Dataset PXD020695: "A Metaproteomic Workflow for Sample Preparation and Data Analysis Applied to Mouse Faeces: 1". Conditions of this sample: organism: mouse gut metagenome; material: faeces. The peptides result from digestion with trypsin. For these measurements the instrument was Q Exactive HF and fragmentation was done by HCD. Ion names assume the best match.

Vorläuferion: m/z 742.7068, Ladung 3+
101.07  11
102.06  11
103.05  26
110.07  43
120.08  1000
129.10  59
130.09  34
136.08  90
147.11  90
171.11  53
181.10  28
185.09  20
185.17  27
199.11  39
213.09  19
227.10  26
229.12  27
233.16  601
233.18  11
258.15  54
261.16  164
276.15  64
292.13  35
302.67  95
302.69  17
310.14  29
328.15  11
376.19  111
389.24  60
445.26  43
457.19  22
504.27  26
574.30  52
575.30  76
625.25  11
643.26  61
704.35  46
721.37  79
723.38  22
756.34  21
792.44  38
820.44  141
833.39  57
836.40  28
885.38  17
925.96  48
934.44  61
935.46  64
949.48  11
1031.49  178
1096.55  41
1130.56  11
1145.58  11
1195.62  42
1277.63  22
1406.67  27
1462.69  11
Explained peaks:
E immonium: 102.06
H immonium: 110.07
F immonium: 120.08
y1-H2O: 129.10
y1-NH3: 130.09
y1: 147.11
internal PT-CO: 171.11
internal PT-H2O: 181.10
internal DP-CO: 185.09
internal PT: 199.11
internal DP: 213.09
internal LD: 229.12
a2: 233.16
y2-H2O: 258.15
b2: 261.16
y2: 276.15
internal DPP: 310.14
internal PTE: 328.15
b3: 376.19
y3: 389.24
internal PPLH: 445.26
internal PTEE: 457.19
y4: 504.27
internal PPLHE: 574.30
y5: 575.30
internal PTEEAD: 643.26
y6: 704.35
internal PPLHEF: 721.37
internal PLHEFV: 723.38
a7: 792.44
b7: 820.44
y7: 833.39
y16++: 925.96
y8: 934.44
b8: 949.48
y9: 1031.49
b9: 1096.55
y10: 1130.56
b10: 1195.62
y11: 1277.63
y12: 1406.67
Candidate sequences:
- FLDPPLHEFVPTEEADIEK	secure
Modifications: none
Formula: C103H152N22O33
Theoretical neutral mass: 2225.0892 Da
Intensity explained: 88%
Bond coverage: 14 of 18
Stretches of unproven order: F1-L2, P4-H7